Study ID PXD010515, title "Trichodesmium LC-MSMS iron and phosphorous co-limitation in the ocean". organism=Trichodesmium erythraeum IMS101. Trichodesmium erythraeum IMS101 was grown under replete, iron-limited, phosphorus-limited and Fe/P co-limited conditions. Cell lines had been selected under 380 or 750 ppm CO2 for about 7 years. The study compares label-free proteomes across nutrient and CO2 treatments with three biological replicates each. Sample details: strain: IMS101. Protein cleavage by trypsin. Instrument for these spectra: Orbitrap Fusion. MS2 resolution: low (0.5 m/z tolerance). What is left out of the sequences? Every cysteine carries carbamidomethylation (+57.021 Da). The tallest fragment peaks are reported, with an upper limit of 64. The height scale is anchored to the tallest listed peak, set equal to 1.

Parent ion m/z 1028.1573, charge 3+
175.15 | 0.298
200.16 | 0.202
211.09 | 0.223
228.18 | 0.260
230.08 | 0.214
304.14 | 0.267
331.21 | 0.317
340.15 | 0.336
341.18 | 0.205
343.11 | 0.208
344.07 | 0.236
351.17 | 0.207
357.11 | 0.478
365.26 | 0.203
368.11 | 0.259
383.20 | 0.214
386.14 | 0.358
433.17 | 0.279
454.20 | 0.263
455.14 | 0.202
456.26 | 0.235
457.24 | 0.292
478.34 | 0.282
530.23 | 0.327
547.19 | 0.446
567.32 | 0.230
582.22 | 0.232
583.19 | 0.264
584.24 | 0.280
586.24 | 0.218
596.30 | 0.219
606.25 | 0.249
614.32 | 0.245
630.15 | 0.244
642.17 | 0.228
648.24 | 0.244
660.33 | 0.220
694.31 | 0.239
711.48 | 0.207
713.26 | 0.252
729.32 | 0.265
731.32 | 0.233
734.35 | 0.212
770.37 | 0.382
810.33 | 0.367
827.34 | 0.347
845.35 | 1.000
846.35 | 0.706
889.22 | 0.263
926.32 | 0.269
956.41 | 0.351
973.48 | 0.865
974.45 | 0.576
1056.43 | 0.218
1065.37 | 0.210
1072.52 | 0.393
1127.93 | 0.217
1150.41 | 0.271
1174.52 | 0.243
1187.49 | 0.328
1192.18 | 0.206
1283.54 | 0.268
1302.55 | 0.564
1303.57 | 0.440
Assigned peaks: {"y1+": 175.15, "y2+": 304.14, "y3+": 433.17, "y4+": 547.19, "y5+": 660.33, "y7+": 845.35, "y8+": 973.48, "y9+": 1072.52, "y10+": 1187.49, "y11+": 1302.55, "y18++": 1065.37, "b2+": 228.18, "b3+": 357.11, "b4+": 456.26, "b5+": 584.24, "b6+": 713.26, "b13++": 770.37, "y7-H2O+": 827.34, "y8-NH3+": 956.41, "b2-NH3+": 211.09, "b3-NH3+": 340.15, "b5-NH3+": 567.32, "a2+": 200.16, "y8+ isotope": 974.45, "y11+ isotope": 1303.57}
Proposed peptide: LNEVQEQLDNVQEQLDDVQGQLNEER
Confidence: 99%
Modified residues: none | Explained intensity: 48% | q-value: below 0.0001 | Protein match: Putative restriction endonuclease domain-containing protein (Tery_4500, Q10W88)